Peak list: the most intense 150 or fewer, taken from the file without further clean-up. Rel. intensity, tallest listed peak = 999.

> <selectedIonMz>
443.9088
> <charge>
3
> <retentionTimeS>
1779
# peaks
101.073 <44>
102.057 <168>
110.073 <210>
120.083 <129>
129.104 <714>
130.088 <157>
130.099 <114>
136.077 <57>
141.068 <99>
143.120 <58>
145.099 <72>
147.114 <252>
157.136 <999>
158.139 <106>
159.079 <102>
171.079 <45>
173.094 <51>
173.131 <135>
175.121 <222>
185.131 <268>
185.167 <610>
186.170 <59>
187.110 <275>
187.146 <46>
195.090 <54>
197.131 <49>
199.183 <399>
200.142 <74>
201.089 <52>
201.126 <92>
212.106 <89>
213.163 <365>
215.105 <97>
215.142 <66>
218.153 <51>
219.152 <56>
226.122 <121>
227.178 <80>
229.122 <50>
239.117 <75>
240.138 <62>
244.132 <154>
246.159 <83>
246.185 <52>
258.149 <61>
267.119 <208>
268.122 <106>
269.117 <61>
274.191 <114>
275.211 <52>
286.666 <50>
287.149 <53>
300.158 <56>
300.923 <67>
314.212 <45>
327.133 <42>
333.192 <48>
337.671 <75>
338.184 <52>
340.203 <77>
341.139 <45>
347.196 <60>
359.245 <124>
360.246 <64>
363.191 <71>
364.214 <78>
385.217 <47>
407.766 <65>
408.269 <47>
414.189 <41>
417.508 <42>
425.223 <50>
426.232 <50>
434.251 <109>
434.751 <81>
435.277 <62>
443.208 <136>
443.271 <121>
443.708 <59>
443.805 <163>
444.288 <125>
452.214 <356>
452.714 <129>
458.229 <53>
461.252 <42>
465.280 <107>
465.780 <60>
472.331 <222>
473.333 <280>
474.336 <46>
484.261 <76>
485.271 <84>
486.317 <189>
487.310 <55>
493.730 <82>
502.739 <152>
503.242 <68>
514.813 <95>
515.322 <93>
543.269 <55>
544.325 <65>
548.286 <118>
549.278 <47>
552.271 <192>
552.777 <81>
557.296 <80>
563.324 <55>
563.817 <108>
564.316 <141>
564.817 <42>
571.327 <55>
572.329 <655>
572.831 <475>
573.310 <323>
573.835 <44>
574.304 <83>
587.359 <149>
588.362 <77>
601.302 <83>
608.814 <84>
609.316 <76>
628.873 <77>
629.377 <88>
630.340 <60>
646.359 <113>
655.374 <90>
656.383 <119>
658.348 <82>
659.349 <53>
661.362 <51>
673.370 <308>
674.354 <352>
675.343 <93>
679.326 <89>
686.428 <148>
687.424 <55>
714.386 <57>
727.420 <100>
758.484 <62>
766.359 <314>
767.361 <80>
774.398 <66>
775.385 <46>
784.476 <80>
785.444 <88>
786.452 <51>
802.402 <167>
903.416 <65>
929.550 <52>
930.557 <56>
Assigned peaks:
175.121: y1
333.192: y3
461.252: y4
548.286: y5
679.326: y6
766.359: y7
903.416: y8
452.214: y8^2+
502.739: y9^2+
552.271: y10^2+
608.814: y11^2+
227.178: b2
493.730: y9-18^2+
543.269: y10-18^2+
426.232: b8-18^2+
199.183: a2
101.073: Q immonium
110.073: H immonium
452.714: y8^2+ 13C
503.242: y9^2+ 13C
552.777: y10^2+ 13C
609.316: y11^2+ 13C
767.361: y7 13C
Suggested sequence: IIVTHSMSQASR 99%
Molecular formula: C55H96N18O18S | Theoretical neutral mass: 1328.6871 Da | Explained intensity: 17% | Bonds covered: 10 of 11 | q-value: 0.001 | Measured neutral mass: 1328.705 Da | Residues whose order the peaks leave open: A10-S11

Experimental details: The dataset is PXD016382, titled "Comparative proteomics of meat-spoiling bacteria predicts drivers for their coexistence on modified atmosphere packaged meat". Sample conditions: material: bacterial cells; medium: meat simulation medium; time: exponential growth phase. The proteins were cleaved with trypsin. Acquisition details: instrument Q Exactive HF-X, fragmentation HCD.